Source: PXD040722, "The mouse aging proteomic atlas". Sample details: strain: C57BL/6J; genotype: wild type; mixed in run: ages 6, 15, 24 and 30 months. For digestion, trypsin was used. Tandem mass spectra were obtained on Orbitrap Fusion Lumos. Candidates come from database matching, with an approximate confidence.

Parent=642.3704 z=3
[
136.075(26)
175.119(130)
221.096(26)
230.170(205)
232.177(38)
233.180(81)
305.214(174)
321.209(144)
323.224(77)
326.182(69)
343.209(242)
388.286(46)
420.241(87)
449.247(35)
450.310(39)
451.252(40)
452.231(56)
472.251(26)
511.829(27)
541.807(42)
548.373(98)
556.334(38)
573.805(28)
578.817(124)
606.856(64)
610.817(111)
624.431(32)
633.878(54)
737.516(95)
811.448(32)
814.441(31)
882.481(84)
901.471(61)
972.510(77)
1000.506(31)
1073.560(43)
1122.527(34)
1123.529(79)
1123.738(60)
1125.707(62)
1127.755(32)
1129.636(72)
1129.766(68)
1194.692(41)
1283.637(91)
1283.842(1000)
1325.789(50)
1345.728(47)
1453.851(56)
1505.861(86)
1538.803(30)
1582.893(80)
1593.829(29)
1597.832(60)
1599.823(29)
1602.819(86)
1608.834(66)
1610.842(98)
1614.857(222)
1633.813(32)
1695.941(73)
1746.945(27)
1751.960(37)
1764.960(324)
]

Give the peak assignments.
175.119 is y1 | 343.209 is y3 | 472.251 is y4 | 814.441 is y7 | 901.471 is y8 | 972.510 is y9 | 1073.560 is y10 | 1505.861 is y11 | 420.241 is b1 | 556.334 is b5^2 | 606.856 is b6^2 | 1325.789 is b7 | 1453.851 is b8 | 1582.893 is b9 | 326.182 is y3-17 | 1194.692 is b6-18 | 305.214 is tag ion

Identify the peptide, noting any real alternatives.
(tmtpro)-DK(tmtpro)TASTIQEPAR, probability 99%

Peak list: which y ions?
y1, y3, y4, y7, y8, y9, y10 and y11.

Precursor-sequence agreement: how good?
The m/z should be 642.3698 in theory, so the error is +1.0 ppm.

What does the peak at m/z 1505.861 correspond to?
The signal at m/z 1505.861 is annotated y11: the last 11 residues (KTASTIQEPAR), charge 1+.

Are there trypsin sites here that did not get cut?
n = 1; after K2.